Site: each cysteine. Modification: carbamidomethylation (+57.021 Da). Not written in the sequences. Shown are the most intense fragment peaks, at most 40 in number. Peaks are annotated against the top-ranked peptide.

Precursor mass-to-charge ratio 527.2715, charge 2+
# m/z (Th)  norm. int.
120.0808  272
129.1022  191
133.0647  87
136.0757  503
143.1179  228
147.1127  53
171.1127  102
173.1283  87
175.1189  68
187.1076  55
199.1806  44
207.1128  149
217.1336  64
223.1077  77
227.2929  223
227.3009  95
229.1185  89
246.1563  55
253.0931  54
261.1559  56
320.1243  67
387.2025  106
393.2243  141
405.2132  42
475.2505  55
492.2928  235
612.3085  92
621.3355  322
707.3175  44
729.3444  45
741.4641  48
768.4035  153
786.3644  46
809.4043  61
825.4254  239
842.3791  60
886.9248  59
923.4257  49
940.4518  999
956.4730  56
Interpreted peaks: y1 +R = 175.1189, y2 +A = 246.1563, y3 +F = 393.2243, y4 +V = 492.2928, y5 +E = 621.3355, y6 +F = 768.4035, y7 +G = 825.4254, y8 +N(deam) = 940.4518, b2 +LN(deam) = 229.1185, y8-NH3 = 923.4257, internal N(deam)GF = 320.1243, F immonium = 120.0808
Sequence: LN(deam)GFEVFAR - very high
Modified residues: deamidation on N2
Mass error: -0.6 ppm
Share of listed intensity explained: 49%
Cleavages seen: 8 of 8
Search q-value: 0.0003
Stretches of unproven order: none

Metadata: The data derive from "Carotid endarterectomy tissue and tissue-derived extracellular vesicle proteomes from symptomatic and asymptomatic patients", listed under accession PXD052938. Sample species: Homo sapiens. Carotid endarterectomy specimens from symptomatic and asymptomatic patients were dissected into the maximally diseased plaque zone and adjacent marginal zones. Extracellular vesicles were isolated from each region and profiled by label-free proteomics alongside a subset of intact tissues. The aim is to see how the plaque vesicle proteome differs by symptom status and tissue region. Protease for the digest: trypsin. Measured on Orbitrap Exploris 480 (HCD).